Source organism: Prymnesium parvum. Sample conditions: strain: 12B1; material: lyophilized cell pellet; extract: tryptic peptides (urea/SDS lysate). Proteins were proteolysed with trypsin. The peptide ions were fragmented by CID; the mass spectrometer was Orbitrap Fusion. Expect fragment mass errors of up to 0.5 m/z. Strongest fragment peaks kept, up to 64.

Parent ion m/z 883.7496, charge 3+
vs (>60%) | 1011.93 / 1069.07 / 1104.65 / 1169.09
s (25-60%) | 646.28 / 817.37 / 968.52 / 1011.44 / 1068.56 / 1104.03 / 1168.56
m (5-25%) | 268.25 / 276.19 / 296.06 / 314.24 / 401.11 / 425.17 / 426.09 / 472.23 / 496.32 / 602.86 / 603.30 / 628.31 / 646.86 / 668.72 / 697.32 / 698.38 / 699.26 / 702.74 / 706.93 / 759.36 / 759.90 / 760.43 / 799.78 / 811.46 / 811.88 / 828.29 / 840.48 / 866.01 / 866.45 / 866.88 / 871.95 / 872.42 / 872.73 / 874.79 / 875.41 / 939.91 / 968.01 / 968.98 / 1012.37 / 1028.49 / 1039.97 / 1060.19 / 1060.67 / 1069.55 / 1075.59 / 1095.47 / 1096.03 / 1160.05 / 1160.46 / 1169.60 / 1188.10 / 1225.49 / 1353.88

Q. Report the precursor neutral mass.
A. The m/z less the proton mass (1.00728), all multiplied by 3, is 2648.227 Da.

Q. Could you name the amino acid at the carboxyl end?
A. That is lysine (K).

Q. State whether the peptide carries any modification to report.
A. Yes. Modification list: carbamidomethylation on C10 and oxidation on M21.

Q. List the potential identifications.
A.
1. EAIEANSGTC(+57.02)VLLSPTTNRPM(+15.99)DEK: firm, 99%

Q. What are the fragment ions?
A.
- y18++, 1011.93
- y19++, 1068.56
- y21++, 1168.56
- y22+++, 817.37
- y20++, 1104.03
- b5-H2O+, 496.32
- b7-H2O+, 697.32
- b4-H2O+, 425.17
- y10++, 602.86
- y17++, 968.01
- b3+, 314.24
- y2+, 276.19
- y13++, 759.36
- b3-H2O+, 296.06
- y22++, 1225.49
- y16++, 939.91
- b6+, 628.31
- y12++, 702.74

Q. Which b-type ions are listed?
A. b3 and b6.